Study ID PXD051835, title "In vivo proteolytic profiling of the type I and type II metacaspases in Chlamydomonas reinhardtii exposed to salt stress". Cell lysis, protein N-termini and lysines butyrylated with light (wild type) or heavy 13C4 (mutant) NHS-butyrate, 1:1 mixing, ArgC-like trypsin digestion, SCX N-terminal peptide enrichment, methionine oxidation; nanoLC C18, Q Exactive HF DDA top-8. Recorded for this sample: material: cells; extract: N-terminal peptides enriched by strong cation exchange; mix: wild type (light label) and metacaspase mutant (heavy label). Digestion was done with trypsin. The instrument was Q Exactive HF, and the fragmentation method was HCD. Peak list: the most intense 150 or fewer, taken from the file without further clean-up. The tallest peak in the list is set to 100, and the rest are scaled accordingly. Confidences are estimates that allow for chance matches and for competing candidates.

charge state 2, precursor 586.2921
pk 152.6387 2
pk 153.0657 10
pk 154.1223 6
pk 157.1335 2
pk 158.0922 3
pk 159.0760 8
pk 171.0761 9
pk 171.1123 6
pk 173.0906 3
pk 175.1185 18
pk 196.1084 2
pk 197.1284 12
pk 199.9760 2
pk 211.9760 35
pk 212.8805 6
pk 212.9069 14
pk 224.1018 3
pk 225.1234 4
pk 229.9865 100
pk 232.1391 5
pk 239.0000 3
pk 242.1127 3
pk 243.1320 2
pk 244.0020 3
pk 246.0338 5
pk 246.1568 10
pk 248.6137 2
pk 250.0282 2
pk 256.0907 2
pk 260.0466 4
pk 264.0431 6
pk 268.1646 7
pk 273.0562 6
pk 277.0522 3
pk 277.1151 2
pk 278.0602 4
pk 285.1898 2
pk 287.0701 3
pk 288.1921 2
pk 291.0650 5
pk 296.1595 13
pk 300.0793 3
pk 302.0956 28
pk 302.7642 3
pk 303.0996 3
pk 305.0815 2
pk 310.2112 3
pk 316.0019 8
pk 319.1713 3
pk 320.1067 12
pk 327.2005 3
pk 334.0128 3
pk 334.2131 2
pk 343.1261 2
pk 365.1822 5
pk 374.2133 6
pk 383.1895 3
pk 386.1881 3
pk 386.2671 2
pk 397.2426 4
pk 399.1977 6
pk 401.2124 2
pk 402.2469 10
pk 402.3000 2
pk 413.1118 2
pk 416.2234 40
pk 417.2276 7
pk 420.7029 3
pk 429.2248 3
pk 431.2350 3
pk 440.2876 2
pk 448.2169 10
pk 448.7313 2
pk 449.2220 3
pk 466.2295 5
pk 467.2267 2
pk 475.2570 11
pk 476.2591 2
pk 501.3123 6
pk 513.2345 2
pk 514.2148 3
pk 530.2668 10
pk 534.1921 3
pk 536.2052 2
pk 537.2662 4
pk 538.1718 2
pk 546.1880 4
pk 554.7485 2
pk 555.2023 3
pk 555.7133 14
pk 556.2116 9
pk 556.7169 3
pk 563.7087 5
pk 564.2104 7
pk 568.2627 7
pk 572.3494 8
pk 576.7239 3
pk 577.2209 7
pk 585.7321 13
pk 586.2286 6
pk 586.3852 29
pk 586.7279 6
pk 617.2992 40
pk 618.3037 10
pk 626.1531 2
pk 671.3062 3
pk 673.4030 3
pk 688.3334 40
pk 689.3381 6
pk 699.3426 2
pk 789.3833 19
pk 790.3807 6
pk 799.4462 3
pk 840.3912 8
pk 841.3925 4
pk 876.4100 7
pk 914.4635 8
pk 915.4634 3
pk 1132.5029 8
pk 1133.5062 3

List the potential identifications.
[-17.0265]-QLASTASNPSGR
Posterior probability: 99%

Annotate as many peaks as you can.
y1 175.12, y2 232.14, y3 319.17, y4 416.22, y5 530.27, y6 617.30, y7 688.33, y8 789.38, y9 876.41, b2 225.12, b3 296.16, b4 383.19, y1-NH3 158.09, y4-NH3 399.20, y5-NH3 513.23, y7-NH3 671.31, y8-H2O++ 386.19, b4-H2O 365.18, b5-H2O 466.23, b6-H2O 537.27, a2 197.13, a3 268.16, internal PSG-H2O 224.10, internal PSG 242.11, y4 isotope 417.23, y6 isotope 618.30, y7 isotope 689.34, y8 isotope 790.38

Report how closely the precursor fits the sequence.
Theoretical m/z 586.2887; mass error +5.7 ppm.